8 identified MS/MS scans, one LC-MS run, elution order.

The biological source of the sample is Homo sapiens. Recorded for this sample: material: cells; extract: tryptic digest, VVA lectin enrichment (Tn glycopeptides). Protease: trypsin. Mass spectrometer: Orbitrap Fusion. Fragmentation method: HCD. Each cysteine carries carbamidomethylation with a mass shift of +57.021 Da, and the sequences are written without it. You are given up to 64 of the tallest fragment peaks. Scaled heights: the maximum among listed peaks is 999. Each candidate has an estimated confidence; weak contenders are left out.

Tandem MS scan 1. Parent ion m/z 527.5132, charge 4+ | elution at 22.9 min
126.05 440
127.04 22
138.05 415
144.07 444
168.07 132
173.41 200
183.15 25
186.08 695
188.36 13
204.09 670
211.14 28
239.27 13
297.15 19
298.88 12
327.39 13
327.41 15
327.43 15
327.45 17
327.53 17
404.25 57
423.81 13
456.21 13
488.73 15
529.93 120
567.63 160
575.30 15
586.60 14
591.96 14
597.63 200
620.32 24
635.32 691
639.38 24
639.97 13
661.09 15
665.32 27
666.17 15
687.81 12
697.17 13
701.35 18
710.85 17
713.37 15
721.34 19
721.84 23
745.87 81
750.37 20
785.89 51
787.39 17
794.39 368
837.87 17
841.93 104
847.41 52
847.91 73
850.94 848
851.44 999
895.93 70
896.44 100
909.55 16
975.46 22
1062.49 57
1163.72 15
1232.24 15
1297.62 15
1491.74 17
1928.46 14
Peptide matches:
1. IPAQTKSPEETDKEK with O-linked sugar of composition HexNAc2 (+406.159 Da); the site is not settled, strong
Annotated peaks: 138.05 is HexNAc fragment | 144.07 is HexNAc fragment | 168.07 is HexNAc-2H2O | 183.15 is a2 | 186.08 is HexNAc-H2O | 204.09 is HexNAc | 211.14 is b2 | 297.15 is int PAQ | 404.25 is y3 | 529.93 is y14^3 | 567.63 is Y0^3 | 620.32 is y5 | 635.32 is Y1^3 | 639.38 is b6 | 701.35 is y12-H2O^2 | 713.37 is b13^2 | 745.87 is y13^2 | 785.89 is y14-NH3^2 | 794.39 is y14^2 | 850.94 is Y0^2 | 851.44 is Y0^2 M+1 | 975.46 is y8 | 1062.49 is y9 | 1297.62 is b12

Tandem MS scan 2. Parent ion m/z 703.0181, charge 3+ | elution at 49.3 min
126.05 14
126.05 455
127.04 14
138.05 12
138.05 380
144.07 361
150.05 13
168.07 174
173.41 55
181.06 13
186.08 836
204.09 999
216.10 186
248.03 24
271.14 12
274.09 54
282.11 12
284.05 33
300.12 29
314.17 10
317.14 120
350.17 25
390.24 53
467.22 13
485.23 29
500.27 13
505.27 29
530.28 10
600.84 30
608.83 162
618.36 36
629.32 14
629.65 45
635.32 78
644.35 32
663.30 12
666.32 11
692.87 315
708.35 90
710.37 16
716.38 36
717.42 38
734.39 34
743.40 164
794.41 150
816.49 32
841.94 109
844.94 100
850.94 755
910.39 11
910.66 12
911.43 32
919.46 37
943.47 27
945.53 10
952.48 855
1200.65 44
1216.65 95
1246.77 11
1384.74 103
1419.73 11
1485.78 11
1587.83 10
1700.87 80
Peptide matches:
1. SQTPAPSSEVVLDSKR + O-linked sugar of composition HexNAc2 (+406.159 Da) (site open), strong
Annotated peaks: 138.05 is HexNAc fragment | 144.07 is HexNAc fragment | 168.07 is HexNAc-2H2O | 186.08 is HexNAc-H2O | 204.09 is HexNAc | 216.10 is b2 | 300.12 is b3-NH3 | 317.14 is b3 | 390.24 is y3 | 467.22 is b5-H2O | 485.23 is b5 | 505.27 is y4 | 608.83 is y11^2 | 618.36 is y5 | 635.32 is Y1^3 | 644.35 is y12^2 | 692.87 is y13^2 | 717.42 is y6 | 734.39 is y14-H2O^2 | 743.40 is y14^2 | 816.49 is y7 | 850.94 is Y0^2 | 945.53 is y8 | 952.48 is Y1^2 | 1216.65 is y11 | 1384.74 is y13 | 1485.78 is y14 | 1700.87 is Y0

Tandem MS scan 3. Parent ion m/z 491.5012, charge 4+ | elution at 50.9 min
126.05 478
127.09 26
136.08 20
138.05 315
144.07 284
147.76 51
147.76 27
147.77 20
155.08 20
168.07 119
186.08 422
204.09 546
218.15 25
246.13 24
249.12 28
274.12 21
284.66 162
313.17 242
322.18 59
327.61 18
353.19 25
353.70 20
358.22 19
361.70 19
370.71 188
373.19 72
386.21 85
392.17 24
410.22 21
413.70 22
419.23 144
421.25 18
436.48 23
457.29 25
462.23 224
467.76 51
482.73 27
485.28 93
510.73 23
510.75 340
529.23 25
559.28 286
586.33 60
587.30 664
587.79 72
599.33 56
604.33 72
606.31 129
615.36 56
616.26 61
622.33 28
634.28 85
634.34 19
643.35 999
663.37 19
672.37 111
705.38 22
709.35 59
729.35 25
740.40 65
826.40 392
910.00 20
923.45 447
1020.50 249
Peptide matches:
1. RSAAVTGPPPPLSHCGR + O-linked sugar of composition HexNAc1 (+203.079 Da) (site open), strong
Annotated peaks: 127.09 is int GP-CO | 138.05 is HexNAc fragment | 144.07 is HexNAc fragment | 155.08 is int GP | 168.07 is HexNAc-2H2O | 186.08 is HexNAc-H2O | 204.09 is HexNAc | 284.66 is b6-H2O^2 | 313.17 is b7-H2O^2 | 322.18 is b7^2 | 358.22 is a4 | 361.70 is b8-H2O^2 | 370.71 is b8^2 | 373.19 is y10^3 | 386.21 is b4 | 392.17 is y3 | 410.22 is b9-H2O^2 | 413.70 is y7^2 | 419.23 is b9^2 | 457.29 is a5 | 462.23 is y8^2 | 467.76 is b10^2 | 485.28 is b5 | 510.75 is y9^2 | 529.23 is y4 | 559.28 is y10^2 | 586.33 is b6 | 587.30 is Y0^3 | 587.79 is y11^2 | 615.36 is a7 | 616.26 is y5 | 643.35 is b7 | 729.35 is y6 | 740.40 is b8 | 826.40 is y7 | 923.45 is y8 | 1020.50 is y9

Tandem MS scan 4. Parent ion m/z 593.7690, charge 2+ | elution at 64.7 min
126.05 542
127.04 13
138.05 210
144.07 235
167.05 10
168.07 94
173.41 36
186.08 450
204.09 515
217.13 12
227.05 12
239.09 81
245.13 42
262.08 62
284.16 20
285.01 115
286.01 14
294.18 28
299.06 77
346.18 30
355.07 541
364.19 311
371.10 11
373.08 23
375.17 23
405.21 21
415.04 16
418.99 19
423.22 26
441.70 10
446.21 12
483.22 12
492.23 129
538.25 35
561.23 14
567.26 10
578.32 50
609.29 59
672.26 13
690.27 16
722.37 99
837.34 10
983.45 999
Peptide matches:
1. T[Glycan:O-HexNAc1]CLADEFK, strong
From protein: Low-density lipoprotein receptor-related protein 2 (LRP2, P98164) | Protein's organism: Homo sapiens
Annotated peaks: 138.05 is HexNAc fragment | 144.07 is HexNAc fragment | 168.07 is HexNAc-2H2O | 186.08 is HexNAc-H2O | 204.09 is HexNAc | 262.08 is b2 | 294.18 is y2 | 375.17 is b3 | 405.21 is y3-H2O | 423.22 is y3 | 441.70 is y7^2 | 446.21 is b4 | 492.23 is Y0^2 | 538.25 is y4 | 561.23 is b5 | 609.29 is y5 | 672.26 is b6-H2O | 690.27 is b6 | 722.37 is y6 | 837.34 is b7 | 983.45 is Y0

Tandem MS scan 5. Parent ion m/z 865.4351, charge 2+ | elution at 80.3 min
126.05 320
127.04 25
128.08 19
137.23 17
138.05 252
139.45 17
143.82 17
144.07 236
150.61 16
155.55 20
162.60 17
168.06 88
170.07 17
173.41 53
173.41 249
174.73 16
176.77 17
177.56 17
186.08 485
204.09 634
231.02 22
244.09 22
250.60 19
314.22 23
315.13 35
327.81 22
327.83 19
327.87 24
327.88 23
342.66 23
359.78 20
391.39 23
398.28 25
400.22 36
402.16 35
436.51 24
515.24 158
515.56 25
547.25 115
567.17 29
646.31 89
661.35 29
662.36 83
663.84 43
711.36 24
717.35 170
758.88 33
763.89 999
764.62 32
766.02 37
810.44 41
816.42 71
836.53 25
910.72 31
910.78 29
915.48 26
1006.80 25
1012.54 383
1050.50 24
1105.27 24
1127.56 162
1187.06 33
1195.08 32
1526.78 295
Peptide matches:
1. LS[Glycan:O-HexNAc1]AQDPVVAVAEDGR, strong
From protein: Solute carrier family 38 member 10 (SLC38A10, Q9HBR0) | Protein's organism: Homo sapiens
Annotated peaks: 138.05 is HexNAc fragment | 144.07 is HexNAc fragment | 168.06 is HexNAc-2H2O | 186.08 is HexNAc-H2O | 204.09 is HexNAc | 244.09 is int QD | 315.13 is int AQD | 400.22 is b4 | 402.16 is int SAQD | 515.24 is b5 | 547.25 is y5 | 646.31 is y6 | 663.84 is y13^2 | 711.36 is b7 | 717.35 is y7 | 763.89 is Y0^2 | 810.44 is b8 | 816.42 is y8 | 915.48 is y9 | 1012.54 is y10 | 1127.56 is y11 | 1526.78 is Y0

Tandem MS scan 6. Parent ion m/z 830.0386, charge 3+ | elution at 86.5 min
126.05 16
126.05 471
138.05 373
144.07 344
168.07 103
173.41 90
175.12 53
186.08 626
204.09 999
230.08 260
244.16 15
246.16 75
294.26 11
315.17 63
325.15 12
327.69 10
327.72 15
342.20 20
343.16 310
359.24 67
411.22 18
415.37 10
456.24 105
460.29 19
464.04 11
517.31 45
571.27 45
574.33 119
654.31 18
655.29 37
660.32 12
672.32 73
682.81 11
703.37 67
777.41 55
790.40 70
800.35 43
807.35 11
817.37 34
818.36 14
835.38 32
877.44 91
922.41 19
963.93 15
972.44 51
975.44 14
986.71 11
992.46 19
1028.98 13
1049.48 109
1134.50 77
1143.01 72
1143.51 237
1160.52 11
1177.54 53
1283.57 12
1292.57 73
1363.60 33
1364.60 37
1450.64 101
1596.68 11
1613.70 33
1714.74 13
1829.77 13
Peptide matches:
1. DNLLDTYSADQGDSSEGGTLAR with O-linked sugar of composition HexNAc1 (+203.079 Da) (unlocalised), strong
Annotated peaks: 138.05 is HexNAc fragment | 144.07 is HexNAc fragment | 168.07 is HexNAc-2H2O | 175.12 is y1 | 186.08 is HexNAc-H2O | 204.09 is HexNAc | 230.08 is b2 | 246.16 is y2 | 315.17 is a3 | 325.15 is b3-H2O | 342.20 is int LLD | 343.16 is b3 | 359.24 is y3 | 456.24 is b4 | 460.29 is y4 | 517.31 is y5 | 571.27 is b5 | 574.33 is y6 | 654.31 is b6-H2O | 655.29 is b6-NH3 | 672.32 is b6 | 703.37 is y7 | 790.40 is y8 | 807.35 is y16^2 | 817.37 is b7-H2O | 818.36 is b7-NH3 | 835.38 is b7 | 877.44 is y9 | 922.41 is b8 | 975.44 is b9-H2O | 992.46 is y10 | 1049.48 is y11 | 1143.01 is Y0^2 | 1160.52 is y12-NH3 | 1177.54 is y12 | 1292.57 is y13 | 1363.60 is y14 | 1364.60 is y14 M+1 | 1450.64 is y15 | 1596.68 is y16-NH3 | 1613.70 is y16 | 1714.74 is y17 | 1829.77 is y18

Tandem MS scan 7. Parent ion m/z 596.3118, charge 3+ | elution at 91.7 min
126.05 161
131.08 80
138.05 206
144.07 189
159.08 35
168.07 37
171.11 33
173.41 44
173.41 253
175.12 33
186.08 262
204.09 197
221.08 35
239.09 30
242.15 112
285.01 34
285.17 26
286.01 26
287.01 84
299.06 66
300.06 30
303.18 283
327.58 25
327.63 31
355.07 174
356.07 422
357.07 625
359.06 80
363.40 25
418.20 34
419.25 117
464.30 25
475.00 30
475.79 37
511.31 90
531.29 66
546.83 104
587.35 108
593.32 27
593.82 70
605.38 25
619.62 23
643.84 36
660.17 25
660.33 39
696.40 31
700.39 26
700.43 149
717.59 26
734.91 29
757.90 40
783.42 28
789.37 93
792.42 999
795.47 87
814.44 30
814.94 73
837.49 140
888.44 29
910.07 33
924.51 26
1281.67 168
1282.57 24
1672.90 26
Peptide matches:
1. DRT[Glycan:O-HexNAc1]LPLVEEIDQR, strong
From protein: Protein adenylyltransferase FICD (FICD, Q9BVA6) | Protein's organism: Homo sapiens
Annotated peaks: 138.05 is HexNAc fragment | 144.07 is HexNAc fragment | 168.07 is HexNAc-2H2O | 175.12 is y1 | 186.08 is HexNAc-H2O | 204.09 is HexNAc | 285.17 is y2-H2O | 303.18 is y2 | 418.20 is y3 | 531.29 is y4 | 660.33 is y5 | 696.40 is b6 | 734.91 is y12^2 | 789.37 is y6 | 792.42 is Y0^2 | 795.47 is b7 | 888.44 is y7 | 924.51 is b8 | 1281.67 is b11

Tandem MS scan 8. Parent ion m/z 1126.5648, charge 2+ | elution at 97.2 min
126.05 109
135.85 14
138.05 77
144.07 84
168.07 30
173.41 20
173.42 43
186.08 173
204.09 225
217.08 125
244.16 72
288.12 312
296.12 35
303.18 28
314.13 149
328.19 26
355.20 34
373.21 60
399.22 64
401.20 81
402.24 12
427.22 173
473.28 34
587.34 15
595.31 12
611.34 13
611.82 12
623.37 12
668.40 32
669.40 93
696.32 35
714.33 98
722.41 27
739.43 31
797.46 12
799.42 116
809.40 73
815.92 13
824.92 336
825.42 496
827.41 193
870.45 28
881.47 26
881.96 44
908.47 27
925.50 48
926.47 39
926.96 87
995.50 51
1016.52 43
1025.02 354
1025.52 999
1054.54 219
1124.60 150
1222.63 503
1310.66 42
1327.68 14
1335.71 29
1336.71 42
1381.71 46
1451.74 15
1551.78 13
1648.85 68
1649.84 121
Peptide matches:
1. SEALPTDLPAPSAPDLTEPK with O-linked sugar of composition HexNAc1 (+203.079 Da); the site is not settled, strong
Annotated peaks: 138.05 is HexNAc fragment | 144.07 is HexNAc fragment | 168.07 is HexNAc-2H2O | 186.08 is HexNAc-H2O | 204.09 is HexNAc | 217.08 is b2 | 244.16 is y2 | 288.12 is b3 | 296.12 is int PTD-H2O | 314.13 is int PTD | 355.20 is y3-H2O | 373.21 is y3 | 401.20 is b4 | 427.22 is int LPTD | 587.34 is y5 | 595.31 is int PTDLPA | 611.82 is y12^2 | 696.32 is b7-H2O | 714.33 is b7 | 799.42 is y7 | 809.40 is b8-H2O | 815.92 is y16-H2O^2 | 824.92 is y16^2 | 825.42 is y16^2 M+1 | 827.41 is b8 | 870.45 is y8 | 881.47 is y17^2 | 881.96 is y17^2 M+1 | 908.47 is y18-NH3^2 | 995.50 is b10 | 1025.02 is Y0^2 | 1054.54 is y10 | 1222.63 is y12 | 1335.71 is y13 | 1336.71 is y13 M+1 | 1551.78 is y15 | 1648.85 is y16 | 1649.84 is y16 M+1